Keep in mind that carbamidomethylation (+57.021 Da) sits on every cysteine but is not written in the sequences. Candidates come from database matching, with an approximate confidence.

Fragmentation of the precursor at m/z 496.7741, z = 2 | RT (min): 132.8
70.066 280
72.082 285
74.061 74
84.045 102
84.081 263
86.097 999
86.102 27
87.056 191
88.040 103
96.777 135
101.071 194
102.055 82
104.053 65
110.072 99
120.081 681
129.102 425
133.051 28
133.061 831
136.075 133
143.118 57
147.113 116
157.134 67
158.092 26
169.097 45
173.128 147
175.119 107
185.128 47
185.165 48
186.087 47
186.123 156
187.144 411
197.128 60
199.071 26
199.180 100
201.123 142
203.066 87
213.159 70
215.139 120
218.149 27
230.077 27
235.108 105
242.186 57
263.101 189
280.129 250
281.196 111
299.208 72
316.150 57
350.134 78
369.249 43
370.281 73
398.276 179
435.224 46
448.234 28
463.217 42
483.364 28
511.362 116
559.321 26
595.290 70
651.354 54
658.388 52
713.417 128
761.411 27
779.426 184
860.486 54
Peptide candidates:
- GKLVLSDFN: firm
Mods: none; Chemical formula: C45H73N11O14; Mass error: -0.2 ppm; Matched intensity: 61%; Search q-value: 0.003; Peptide ends: one end was not made by the enzyme; Order taken from the database: G1-K2, S6-D7
Peak identities:
ion	m/z
y1+	133.061
y2+	280.129
b2+	186.123
b3+	299.208
b4+	398.276
b5+	511.362
b7+	713.417
b8+	860.486
y2-NH3+	263.101
b2-NH3+	169.097
b3-H2O+	281.196
a4+	370.281
a5+	483.364
internal LS-CO	173.128
internal LV-CO	185.165
internal LS	201.123
internal SD	203.066
internal LV	213.159
internal KL	242.186
internal LSD	316.150
internal SDF	350.134
internal LSDF	463.217
Imm-V	72.082
Imm-K-NH3	84.081
Imm-L/I	86.097
Imm-N	87.056
Imm-D	88.040
Imm-F	120.081

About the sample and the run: Conditions of this sample: organism: Synechococcus; treatment: cyanophage infection. Digestion was done with trypsin. Instrument: Q Exactive (fragmentation by HCD).